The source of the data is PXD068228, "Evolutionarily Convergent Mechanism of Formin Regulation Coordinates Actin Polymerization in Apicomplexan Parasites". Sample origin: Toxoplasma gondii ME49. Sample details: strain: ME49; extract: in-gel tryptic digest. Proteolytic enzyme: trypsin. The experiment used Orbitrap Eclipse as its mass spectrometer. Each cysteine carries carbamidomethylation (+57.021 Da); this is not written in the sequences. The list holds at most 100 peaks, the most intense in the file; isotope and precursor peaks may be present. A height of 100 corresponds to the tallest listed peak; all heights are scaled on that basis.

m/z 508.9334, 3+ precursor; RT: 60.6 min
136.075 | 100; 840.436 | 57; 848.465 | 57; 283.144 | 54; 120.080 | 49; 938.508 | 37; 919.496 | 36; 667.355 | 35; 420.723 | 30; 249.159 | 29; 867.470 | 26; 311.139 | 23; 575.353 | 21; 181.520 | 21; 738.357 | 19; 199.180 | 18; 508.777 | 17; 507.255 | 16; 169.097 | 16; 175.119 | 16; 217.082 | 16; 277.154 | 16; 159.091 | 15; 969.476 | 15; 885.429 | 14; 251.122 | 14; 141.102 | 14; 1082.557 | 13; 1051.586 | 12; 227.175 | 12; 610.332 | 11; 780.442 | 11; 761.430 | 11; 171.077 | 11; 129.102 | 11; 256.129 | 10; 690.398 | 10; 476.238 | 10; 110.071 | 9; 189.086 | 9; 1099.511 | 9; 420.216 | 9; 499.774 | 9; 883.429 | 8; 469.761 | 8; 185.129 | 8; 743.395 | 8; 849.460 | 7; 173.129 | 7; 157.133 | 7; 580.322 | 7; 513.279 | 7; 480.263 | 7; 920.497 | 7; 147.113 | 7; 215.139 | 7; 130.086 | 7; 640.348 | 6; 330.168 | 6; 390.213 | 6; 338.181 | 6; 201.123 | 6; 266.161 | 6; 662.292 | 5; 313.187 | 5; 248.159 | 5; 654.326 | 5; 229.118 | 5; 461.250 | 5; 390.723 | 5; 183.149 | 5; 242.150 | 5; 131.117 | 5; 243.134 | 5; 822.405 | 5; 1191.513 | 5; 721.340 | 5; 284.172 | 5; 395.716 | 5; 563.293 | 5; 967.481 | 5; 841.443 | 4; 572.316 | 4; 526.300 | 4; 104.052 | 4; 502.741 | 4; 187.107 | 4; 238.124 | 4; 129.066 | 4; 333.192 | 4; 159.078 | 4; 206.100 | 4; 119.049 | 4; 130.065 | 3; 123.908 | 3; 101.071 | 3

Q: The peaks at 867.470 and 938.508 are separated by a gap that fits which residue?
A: The interval measures 71.038 and matches alanine (A), residue mass 71.037.

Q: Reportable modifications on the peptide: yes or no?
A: No, none.

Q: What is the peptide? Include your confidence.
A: YFYLASIGPHQTK, 0.99

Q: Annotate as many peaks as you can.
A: 147.113 = y1, 248.159 = y2, 513.279 = y4, 610.332 = y5, 667.355 = y6, 780.442 = y7, 390.723 = y7 2+, 867.470 = y8, 938.508 = y9, 469.761 = y9 2+, 1051.586 = y10, 526.300 = y10 2+, 311.139 = b2, 129.102 = y1-H2O, 130.086 = y1-NH3, 840.436 = b7-H2O, 283.144 = a2, 101.071 = imm(Q), 110.071 = imm(H), 120.080 = imm(F), 136.075 = imm(Y), 841.443 = b7-H2O iso1

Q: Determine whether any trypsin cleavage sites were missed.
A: None present.

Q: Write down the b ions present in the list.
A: b2.

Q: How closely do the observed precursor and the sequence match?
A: That is an error of +0.7 ppm, since the calculated m/z is 508.9330.